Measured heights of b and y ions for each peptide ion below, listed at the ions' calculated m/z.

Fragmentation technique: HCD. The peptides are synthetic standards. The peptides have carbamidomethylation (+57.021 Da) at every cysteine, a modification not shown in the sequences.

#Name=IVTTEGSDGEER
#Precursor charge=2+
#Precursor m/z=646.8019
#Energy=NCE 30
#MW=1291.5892
# mass/charge	Int.	Ion
213.16	4565	b2
314.21	905	b3
490.23	1185	y4
540.73	1168	y10^2
692.28	718	y6
749.31	5776	y7
878.35	3477	y8
979.40	3560	y9
1080.44	10000	y10
1179.51	622	y11
END

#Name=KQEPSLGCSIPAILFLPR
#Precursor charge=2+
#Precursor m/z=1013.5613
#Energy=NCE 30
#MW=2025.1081
# mass/charge	Int.	Ion
257.16	803	b2
272.17	3501	y2
385.26	1460	y3
386.20	5386	b3
532.32	825	y4
645.41	2502	y5
683.37	2067	b6
740.39	590	b7
820.96	5767	y15^2
885.48	564	y16^2
926.58	10000	y8
1039.67	748	y9
1100.54	1819	b10
1126.70	2042	y10
1286.73	1708	y11
1343.75	7021	y12
1381.71	807	b13
1640.92	8374	y15
1769.96	773	y16
END

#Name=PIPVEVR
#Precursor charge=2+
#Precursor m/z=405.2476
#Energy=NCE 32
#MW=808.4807
# mass/charge	Int.	Ion
175.12	1567	y1
211.14	1354	b2
274.19	1951	y2
300.18	2020	y5^2
403.23	1144	y3
502.30	988	y4
599.35	10000	y5
END

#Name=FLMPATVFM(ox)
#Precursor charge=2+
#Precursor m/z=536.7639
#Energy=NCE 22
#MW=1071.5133
# mass/charge	Int.	Ion
166.05	8433	y1
261.16	10000	b2
313.12	9795	y2
392.20	2717	b3
412.19	2644	y3
513.24	2230	y4
661.34	1541	b6
681.33	9146	y6
760.41	1848	b7
812.37	4500	y7
907.47	1301	b8
END

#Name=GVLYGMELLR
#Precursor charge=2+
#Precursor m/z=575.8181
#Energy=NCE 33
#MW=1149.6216
# mass/charge	Int.	Ion
157.10	2184	b2
175.12	8281	y1
270.18	2959	b3
288.20	3208	y2
718.39	10000	y6
881.45	9785	y7
994.54	2539	y8
END

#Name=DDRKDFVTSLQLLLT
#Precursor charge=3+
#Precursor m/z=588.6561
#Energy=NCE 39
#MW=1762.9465
# mass/charge	Int.	Ion
120.07	10000	y1
231.06	350	b2
233.15	8350	y2
315.65	637	b5^2
387.16	1598	b3
389.18	1134	b6^2
438.71	1108	b7^2
489.24	1746	b8^2
532.75	4480	b9^2
589.30	6138	b10^2
630.28	5229	b5
653.33	7656	b11^2
709.87	1678	b12^2
777.35	3467	b6
876.42	4795	b7
977.47	2168	b8
1064.50	1625	b9
1177.58	2969	b10
1305.64	2764	b11
1418.73	411	b12
END

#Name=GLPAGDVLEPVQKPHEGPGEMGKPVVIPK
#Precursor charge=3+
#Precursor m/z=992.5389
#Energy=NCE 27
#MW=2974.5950
# mass/charge	Int.	Ion
147.11	455	y1
244.17	3966	y2
268.17	961	b3
339.20	742	b4
357.25	694	y3
396.22	522	b5
610.32	1480	b7
652.44	517	y6
723.40	738	b8
836.45	1343	y16^2
852.45	1022	b9
1004.51	553	b20^2
1062.59	10000	y20^2
1127.11	2706	y21^2
1183.65	4625	y22^2
1233.18	2014	y23^2
1290.70	1314	y24^2
1308.73	546	y13
1319.21	2218	y25^2
1354.73	1227	y26^2
1366.73	2842	b27^2
1403.25	1082	y27^2
END

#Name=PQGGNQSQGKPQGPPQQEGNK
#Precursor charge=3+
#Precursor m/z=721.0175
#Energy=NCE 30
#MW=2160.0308
# mass/charge	Int.	Ion
147.11	881	y1
226.12	6147	b2
261.16	534	y2
283.14	961	b3
318.18	1825	y3
447.22	985	y4
449.22	643	y8^2
582.26	1152	b6
590.29	4614	y11^2
682.85	1047	y13^2
790.39	1978	y15^2
797.35	1254	b8
800.39	1216	y7
897.44	2181	y8
939.96	953	y18^2
954.46	3147	y9
968.47	10000	y19^2
982.47	1859	b10
1032.50	1917	y20^2
1179.58	4480	y11
END